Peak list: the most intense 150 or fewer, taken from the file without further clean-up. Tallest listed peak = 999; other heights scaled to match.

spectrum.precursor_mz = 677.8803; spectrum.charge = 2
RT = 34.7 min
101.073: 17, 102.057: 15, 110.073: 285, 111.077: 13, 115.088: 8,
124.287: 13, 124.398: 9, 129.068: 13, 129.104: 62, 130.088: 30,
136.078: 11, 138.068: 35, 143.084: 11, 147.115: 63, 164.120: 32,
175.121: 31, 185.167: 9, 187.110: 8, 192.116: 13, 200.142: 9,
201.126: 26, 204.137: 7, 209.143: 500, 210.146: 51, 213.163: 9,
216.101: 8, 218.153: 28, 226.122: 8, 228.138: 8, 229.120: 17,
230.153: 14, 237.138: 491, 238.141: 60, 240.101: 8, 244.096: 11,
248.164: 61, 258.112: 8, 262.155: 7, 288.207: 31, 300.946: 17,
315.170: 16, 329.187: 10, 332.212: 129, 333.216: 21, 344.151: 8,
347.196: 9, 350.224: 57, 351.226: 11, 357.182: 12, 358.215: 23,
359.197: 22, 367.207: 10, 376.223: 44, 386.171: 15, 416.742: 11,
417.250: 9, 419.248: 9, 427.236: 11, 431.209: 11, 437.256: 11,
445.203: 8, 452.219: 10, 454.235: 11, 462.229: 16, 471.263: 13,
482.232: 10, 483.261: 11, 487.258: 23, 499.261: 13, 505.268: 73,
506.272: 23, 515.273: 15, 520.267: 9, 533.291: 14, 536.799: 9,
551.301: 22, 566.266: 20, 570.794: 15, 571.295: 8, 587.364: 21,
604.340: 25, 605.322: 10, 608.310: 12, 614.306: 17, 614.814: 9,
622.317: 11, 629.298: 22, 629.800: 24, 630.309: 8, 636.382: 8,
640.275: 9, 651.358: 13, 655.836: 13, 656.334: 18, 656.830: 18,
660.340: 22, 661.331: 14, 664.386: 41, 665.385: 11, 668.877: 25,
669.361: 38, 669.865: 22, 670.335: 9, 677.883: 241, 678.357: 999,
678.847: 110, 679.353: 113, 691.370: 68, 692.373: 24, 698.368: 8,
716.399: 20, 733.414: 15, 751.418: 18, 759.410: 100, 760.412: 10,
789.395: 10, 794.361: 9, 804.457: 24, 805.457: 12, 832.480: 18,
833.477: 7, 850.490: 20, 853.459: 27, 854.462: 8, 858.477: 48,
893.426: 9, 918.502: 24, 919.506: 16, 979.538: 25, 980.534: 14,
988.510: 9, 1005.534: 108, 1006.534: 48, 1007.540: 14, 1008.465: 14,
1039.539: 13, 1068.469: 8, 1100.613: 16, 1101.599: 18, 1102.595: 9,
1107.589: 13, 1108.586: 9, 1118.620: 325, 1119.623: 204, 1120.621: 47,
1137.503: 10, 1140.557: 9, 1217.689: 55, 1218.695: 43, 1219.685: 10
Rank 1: HVLSNISVEQTK
ID confidence: 99%
Alternative assignments: none found
PTMs: none
Calculated monoisotopic mass: 1353.7252 Da
Error: +15.4 ppm
Explained intensity: 63%
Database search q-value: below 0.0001
Source protein: Mga helix-turn-helix domain-containing protein (CKN69_06380, A0A2R8A2X8)
Organism: Carnobacterium divergens
Precursor neutral mass: 1353.746 Da
Identified fragments: y1 at 147.115; y2 at 248.164; y3 at 376.223; y4 at 505.268; y5 at 604.340; y6 at 691.370; y7 at 804.457; y8 at 918.502; y9 at 1005.534; y10 at 1118.620; y11 at 1217.689; b2 at 237.138; b3 at 350.224; b4 at 437.256; b5 at 551.301; b6 at 664.386; b7 at 751.418; b8 at 850.490; b9 at 979.538; b10 at 1107.589; y1-H2O at 129.104; y1-NH3 at 130.088; y2-H2O at 230.153; y3-H2O at 358.215; y3-NH3 at 359.197; y4-H2O at 487.258; y9-NH3 at 988.510; y10-H2O at 1100.613; y10-NH3 at 1101.599; b3-H2O at 332.212; b4-H2O at 419.248; b5-H2O at 533.291; b7-H2O at 733.414; b7-H2O²⁺ at 367.207; b8-H2O at 832.480; b8-H2O²⁺ at 416.742; a2 at 209.143; precursor-H2O²⁺ at 668.877; precursor-NH3²⁺ at 669.361; precursor²⁺ at 677.883; internal-VL-CO at 185.167; internal-SV at 187.110; internal-NI-CO at 200.142; internal-LS at 201.126; internal-VL at 213.163; internal-NI at 228.138; internal-VE at 229.120; internal-EQ-H2O at 240.101; internal-EQ at 258.112; internal-LSN at 315.170; internal-VEQ at 357.182; immonium Q at 101.073; immonium E at 102.057; immonium H at 110.073; immonium H iso1 at 111.077; a2 iso1 at 210.146; b2 iso1 at 238.141; b3-H2O iso1 at 333.216; b3 iso1 at 351.226; y4 iso1 at 506.272; b6 iso1 at 665.385; precursor-NH3²⁺ iso1 at 669.865; y6 iso1 at 692.373; y7 iso1 at 805.457; b8-H2O iso1 at 833.477; y8 iso1 at 919.506; b9 iso1 at 980.534; y9 iso1 at 1006.534; y9 iso2 at 1007.540; y10-NH3 iso1 at 1102.595; b10 iso1 at 1108.586; y10 iso1 at 1119.623; y10 iso2 at 1120.621; y11 iso1 at 1218.695

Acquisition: The sample: material: bacterial cells; medium: meat simulation medium; time: exponential growth phase. Cleavage enzyme: trypsin. Acquisition details: instrument Q Exactive HF-X, fragmentation HCD.